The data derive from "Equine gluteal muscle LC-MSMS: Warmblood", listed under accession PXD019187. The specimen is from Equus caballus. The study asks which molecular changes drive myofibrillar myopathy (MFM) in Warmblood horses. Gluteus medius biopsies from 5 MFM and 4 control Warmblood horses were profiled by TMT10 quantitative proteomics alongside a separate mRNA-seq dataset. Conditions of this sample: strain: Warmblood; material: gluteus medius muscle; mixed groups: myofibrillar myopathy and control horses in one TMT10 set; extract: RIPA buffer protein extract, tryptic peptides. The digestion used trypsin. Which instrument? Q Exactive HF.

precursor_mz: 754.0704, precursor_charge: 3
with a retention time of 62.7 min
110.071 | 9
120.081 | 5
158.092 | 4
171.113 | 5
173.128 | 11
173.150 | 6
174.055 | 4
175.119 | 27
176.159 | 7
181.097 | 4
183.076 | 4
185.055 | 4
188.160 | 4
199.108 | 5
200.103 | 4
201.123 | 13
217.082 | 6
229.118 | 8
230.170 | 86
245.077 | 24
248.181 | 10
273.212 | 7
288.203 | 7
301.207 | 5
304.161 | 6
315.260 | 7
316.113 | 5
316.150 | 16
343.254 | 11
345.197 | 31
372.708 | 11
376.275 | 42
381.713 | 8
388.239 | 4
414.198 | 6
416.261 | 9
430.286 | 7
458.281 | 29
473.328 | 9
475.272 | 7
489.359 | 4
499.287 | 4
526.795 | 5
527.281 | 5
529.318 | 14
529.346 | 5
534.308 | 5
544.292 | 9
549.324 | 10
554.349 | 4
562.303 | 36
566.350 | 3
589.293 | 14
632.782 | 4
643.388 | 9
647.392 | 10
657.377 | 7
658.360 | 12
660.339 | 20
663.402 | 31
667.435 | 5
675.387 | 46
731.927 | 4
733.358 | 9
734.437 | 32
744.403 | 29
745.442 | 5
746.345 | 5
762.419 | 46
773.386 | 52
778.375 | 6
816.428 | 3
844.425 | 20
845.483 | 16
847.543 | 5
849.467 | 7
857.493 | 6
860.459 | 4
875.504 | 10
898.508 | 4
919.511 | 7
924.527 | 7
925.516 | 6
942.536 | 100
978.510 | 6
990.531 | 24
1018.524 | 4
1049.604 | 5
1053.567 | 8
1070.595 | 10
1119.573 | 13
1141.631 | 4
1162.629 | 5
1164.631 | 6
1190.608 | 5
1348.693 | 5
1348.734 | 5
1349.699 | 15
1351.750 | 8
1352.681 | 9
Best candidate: [TMT6plex]-ASSSISIDEAQPTTNIQIR
Estimated probability: 99%
Not ruled out: none close
Calculated monoisotopic mass: 2259.1909 Da
Backbone bonds with an ion: 17 of 18
Protein match: NSFL1 cofactor p47 (NSFL1C, F7E2S8)
Order not fixed by the main ion series: none
Peak annotations: 158.092 is y1-NH3, 175.119 is y1, 230.170 is tag ion, 273.212 is a1, 288.203 is y2, 301.207 is b1, 316.113 is DEA internal, 316.150 is SID internal, 388.239 is b2, 414.198 is PTTN internal, 416.261 is y3, 475.272 is b3, 526.795 is y9-H2O++, 527.281 is PTTNI internal, 529.346 is y4, 534.308 is a4, 544.292 is b4-H2O, 562.303 is b4, 643.388 is y5, 647.392 is a5, 657.377 is b5-H2O, 675.387 is b5, 744.403 is b6-H2O, 762.419 is b6, 845.483 is y7, 857.493 is b7-H2O, 875.504 is b7, 924.527 is y8-H2O, 925.516 is y8-NH3, 942.536 is y8, 990.531 is b8, 1053.567 is y9-NH3, 1070.595 is y9, 1119.573 is b9, 1141.631 is y10, 1190.608 is b10